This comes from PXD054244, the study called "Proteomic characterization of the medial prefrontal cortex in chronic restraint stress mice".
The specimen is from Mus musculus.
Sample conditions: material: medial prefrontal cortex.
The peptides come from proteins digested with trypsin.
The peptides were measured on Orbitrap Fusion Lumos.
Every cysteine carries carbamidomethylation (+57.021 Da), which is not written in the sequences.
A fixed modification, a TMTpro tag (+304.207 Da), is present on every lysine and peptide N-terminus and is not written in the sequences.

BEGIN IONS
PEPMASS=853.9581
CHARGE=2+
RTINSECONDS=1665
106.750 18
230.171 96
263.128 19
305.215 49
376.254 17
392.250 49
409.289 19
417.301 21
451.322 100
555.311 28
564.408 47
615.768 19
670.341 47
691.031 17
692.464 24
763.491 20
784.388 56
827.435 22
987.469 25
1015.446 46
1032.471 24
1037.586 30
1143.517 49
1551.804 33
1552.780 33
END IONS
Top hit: SYDNACQIK, probability 99%
Mods: only the fixed ones | Error: +3.6 ppm | Explained intensity: 58% | Cleavages seen: 7 of 8 | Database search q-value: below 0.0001 | Source protein: Tomoregulin-2 (Tmeff2, Q9QYM9) | Precursor neutral mass: 1705.902 Da | Residues the ladder does not order: A5-C6
Labelled peaks:
ion	m/z
intact tag	305.215
b1	392.250
y1	451.322
b2	555.311
y2	564.408
b3	670.341
y3	692.464
b4	784.388
b6	1015.446
y6	1037.586
b7	1143.517